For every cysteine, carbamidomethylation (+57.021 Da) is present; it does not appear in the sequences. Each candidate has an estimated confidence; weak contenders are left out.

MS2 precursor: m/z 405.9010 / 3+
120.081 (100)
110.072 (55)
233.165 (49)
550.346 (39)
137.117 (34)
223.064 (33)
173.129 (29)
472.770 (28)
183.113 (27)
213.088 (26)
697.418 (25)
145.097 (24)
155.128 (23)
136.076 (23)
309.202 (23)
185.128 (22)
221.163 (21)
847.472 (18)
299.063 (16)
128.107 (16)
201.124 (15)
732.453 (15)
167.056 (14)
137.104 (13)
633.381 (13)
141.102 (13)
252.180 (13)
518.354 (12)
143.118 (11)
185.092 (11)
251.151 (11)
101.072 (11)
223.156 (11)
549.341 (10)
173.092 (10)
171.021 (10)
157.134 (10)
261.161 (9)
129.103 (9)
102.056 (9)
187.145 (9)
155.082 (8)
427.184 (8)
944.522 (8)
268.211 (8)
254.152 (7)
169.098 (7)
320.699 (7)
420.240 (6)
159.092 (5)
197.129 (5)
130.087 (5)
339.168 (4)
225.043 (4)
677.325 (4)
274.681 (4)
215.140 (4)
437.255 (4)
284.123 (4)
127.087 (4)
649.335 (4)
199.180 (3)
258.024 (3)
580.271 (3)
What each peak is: 155.128 [y1], 268.211 [y2], 518.354 [y4], 633.381 [y5], 732.453 [y6], 847.472 [y7], 944.522 [y8], 472.770 [y8++], 201.124 [b2], 137.117 [y1-H2O], 183.113 [b2-H2O], 254.152 [b3-H2O], 173.129 [a2], 284.123 [internal APD], 427.184 [internal PDVD], 677.325 [internal PDVDLH], 110.072 [imm. H]
Proposed peptide: VTAPDVDLHLK(+8)
Estimated confidence: 0.99
Modified residues: a heavy SILAC label on K11
Calculated monoisotopic mass: 1214.6750 Da
Backbone bonds with an ion: 8 of 10
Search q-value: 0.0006
Measured neutral mass: 1214.681 Da
Order taken from the database: V1-T2, L8-H9

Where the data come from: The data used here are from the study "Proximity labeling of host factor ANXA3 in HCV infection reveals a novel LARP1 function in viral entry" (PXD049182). SILAC-labeled Huh7.5 cells, biotin labeling, streptavidin pull-down of mixed light/heavy lysates, SDS-PAGE and in-gel trypsin digestion; nanoAcquity C18 60 min gradient, Q Exactive DDA top15 HCD. Sample conditions: organism: Homo sapiens; hepatitis C virus; strain: Huh7.5; material: cell lysate streptavidin pull-down; extract: biotinylated proteins, streptavidin enrichment, in-gel trypsin digest. The protease used was trypsin. Run on Q Exactive, fragmented with HCD.